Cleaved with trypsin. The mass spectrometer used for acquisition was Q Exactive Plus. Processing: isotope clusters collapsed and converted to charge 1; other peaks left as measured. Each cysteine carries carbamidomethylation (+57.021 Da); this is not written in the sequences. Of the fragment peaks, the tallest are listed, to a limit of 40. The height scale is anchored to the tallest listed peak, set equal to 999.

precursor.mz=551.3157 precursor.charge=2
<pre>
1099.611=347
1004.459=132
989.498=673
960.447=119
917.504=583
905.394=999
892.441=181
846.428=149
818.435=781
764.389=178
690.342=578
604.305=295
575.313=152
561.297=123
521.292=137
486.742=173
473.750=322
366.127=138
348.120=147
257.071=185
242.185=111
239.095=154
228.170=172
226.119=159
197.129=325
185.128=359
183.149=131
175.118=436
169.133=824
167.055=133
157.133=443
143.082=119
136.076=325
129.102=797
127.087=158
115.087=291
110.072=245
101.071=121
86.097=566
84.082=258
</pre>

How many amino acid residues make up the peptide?
Peptide length = 10 residues.

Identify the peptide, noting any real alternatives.
AIVKDEAVTR (0.99)

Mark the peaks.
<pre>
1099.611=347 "?"
1004.459=132 "?"
989.498=673 "?"
960.447=119 "?"
917.504=583 "y8"
905.394=999 "?"
892.441=181 "?"
846.428=149 "?"
818.435=781 "y7"
764.389=178 "?"
690.342=578 "y6"
604.305=295 "?"
575.313=152 "y5"
561.297=123 "?"
521.292=137 "?"
486.742=173 "?"
473.750=322 "?"
366.127=138 "?"
348.120=147 "?"
257.071=185 "?"
242.185=111 "?"
239.095=154 "?"
228.170=172 "?"
226.119=159 "?"
197.129=325 "?"
185.128=359 "b2"
183.149=131 "?"
175.118=436 "y1"
169.133=824 "?"
167.055=133 "?"
157.133=443 "a2"
143.082=119 "?"
136.076=325 "?"
129.102=797 "?"
127.087=158 "?"
115.087=291 "?"
110.072=245 "?"
101.071=121 "?"
86.097=566 "immonium L/I"
84.082=258 "immonium K-NH3"
</pre>

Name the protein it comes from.
3-octaprenyl-4-hydroxybenzoate carboxy-lyase (ubiD, Q9HTV3), residues 467 to 476.